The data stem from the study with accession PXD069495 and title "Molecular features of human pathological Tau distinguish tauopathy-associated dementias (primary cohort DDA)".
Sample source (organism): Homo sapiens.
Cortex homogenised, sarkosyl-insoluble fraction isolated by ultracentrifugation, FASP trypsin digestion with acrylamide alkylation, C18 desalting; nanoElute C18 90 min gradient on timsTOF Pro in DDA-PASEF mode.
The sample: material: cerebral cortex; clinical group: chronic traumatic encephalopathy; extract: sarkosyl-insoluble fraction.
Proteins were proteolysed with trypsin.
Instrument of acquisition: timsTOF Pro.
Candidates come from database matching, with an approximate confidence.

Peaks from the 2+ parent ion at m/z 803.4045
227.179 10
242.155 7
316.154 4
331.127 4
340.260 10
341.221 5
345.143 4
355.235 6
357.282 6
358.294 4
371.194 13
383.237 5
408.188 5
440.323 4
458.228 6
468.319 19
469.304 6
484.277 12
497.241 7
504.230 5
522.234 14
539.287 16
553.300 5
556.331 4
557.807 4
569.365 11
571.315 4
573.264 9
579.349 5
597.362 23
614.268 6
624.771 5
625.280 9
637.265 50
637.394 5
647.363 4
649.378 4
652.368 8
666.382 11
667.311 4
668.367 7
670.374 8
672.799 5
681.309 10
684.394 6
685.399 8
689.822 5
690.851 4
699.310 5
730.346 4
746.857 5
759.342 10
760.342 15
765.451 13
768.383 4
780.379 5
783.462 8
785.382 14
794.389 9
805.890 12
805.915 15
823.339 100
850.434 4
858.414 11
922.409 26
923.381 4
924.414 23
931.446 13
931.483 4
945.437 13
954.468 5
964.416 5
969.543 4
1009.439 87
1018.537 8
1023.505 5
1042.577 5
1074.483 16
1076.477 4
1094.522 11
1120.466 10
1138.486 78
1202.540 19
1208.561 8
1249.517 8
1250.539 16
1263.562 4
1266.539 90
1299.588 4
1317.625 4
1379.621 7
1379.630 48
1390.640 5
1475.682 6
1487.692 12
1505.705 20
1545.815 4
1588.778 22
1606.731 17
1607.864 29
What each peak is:
522.23,y(4)
637.27,y(5)
823.34,y(6)
922.41,y(7)
1009.44,y(8)
1138.49,y(9)
1266.54,y(10)
1379.63,y(11)
746.86,y(12)++
227.18,b(2)
340.26,b(3)
468.32,b(4)
597.36,b(5)
684.39,b(6)
783.46,b(7)
969.54,b(8)
573.26,y(5)-CH4SO
759.34,y(6)-CH4SO
858.41,y(7)-CH4SO
945.44,y(8)-CH4SO
1074.48,y(9)-CH4SO
1120.47,y(9)-H2O
1202.54,y(10)-CH4SO
1249.52,y(10)-NH3
624.77,y(10)-H2O++
681.31,y(11)-H2O++
1475.68,y(12)-NH3
579.35,b(5)-H2O
666.38,b(6)-H2O
765.45,b(7)-H2O
440.32,a(4)
569.37,a(5)
794.39,prec-H2O++
345.14,int(QES)
355.24,int(LIQ)
371.19,int(IQE)
458.23,int(IQES)
484.28,int(LIQE)
Best candidate: LLIQESVWDEAM[Oxidation]R - 99%
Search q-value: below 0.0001; Protein's organism: Homo sapiens; Residues whose order the peaks leave open: E10-R13